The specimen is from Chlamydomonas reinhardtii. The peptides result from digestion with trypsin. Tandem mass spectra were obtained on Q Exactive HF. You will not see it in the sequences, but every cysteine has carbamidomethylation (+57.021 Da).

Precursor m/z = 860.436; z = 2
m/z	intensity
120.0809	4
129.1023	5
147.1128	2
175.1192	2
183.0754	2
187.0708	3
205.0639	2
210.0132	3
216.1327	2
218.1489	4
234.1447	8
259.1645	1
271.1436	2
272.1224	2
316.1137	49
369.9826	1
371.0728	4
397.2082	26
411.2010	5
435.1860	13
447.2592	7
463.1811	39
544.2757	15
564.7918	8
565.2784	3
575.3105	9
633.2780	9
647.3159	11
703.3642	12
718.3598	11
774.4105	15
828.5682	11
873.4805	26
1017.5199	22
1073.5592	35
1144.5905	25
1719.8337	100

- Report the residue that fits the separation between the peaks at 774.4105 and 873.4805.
  gap=99.0700; residue=valine (V); residue mass=99.0684

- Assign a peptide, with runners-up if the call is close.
  KANDFAAEVAQQTQAK
Confidence: 0.99

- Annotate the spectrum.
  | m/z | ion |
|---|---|
| 1073.5592 | y10 |
| 873.4805 | y8 |
| 1144.5905 | y11 |
| 1017.5199 | b10 |
| 774.4105 | y7 |
| 703.3642 | y6 |
| 647.3159 | b6 |
| 718.3598 | b7 |
| 575.3105 | y5 |
| 447.2592 | y4 |
| 129.1023 | y1-H2O |
| 411.2010 | b4-H2O |
| 120.0809 | F immonium |
| 218.1489 | y2 |
| 272.1224 | int(AAE) |
| 147.1128 | y1 |